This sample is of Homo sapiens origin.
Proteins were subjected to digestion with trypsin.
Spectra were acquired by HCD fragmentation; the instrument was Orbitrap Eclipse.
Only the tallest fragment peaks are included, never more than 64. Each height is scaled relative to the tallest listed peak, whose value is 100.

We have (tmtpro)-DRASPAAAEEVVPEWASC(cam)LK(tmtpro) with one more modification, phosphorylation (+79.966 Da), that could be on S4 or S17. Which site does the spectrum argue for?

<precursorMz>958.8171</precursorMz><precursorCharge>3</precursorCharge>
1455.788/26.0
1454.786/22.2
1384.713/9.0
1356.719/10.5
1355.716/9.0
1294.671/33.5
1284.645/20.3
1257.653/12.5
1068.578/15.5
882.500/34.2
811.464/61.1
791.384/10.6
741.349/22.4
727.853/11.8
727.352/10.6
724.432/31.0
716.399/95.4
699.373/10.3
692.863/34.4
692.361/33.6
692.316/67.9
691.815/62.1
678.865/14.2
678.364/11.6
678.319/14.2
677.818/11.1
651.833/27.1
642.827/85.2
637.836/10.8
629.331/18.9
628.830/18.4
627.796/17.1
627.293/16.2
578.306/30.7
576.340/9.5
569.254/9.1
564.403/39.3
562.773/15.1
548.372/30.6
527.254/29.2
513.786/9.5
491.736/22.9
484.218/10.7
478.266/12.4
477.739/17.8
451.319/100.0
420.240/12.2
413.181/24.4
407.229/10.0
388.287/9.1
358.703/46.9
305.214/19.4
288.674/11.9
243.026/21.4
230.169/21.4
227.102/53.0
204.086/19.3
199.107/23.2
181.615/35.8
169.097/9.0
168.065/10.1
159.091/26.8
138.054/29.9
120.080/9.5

The site of modification is S4; the peptide is (tmtpro)-DRAS(ph)PAAAEEVVPEWASC(cam)LK(tmtpro). The observation of b10 2+ at 691.815, y4 at 811.464 and y5 at 882.500 is consistent with S4 and inconsistent with S17.

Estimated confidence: 99%
Peaks accounted for: 451.319 y1 +K(tmtpro), 564.403 y2 +L, 724.432 y3 +C(cam), 811.464 y4 +S, 882.500 y5 +A, 1068.578 y6 +W, 1294.671 y8 +PE, 420.240 b1 +(tmtpro)-D, 576.340 b2 +R, 288.674 b2 2+, 491.736 b6 2+, 527.254 b7 2+ +A, 562.773 b8 2+ +A, 627.293 b9 2+ +E, 691.815 b10 2+ +E, 741.349 b11 2+ +V, 716.399 b4-H3PO4, 358.703 b4-H3PO4 2+, 407.229 b5-H3PO4 2+, 478.266 b7-H3PO4 2+, 513.786 b8-H3PO4 2+, 578.306 b9-H3PO4 2+, 1284.645 b10-H3PO4, 642.827 b10-H3PO4 2+, 692.361 b11-H3PO4 2+, 169.097 int(PA), 199.107 int(PE-CO), 227.102 int(PE), 413.181 int(PEW), 484.218 int(PEWA), 569.254 int(PAAAEE), 159.091 imm. W, 305.214 intact tag, 627.796 b9 2+ isotope, 692.316 b10 2+ isotope, 692.863 b11-H3PO4 2+ isotope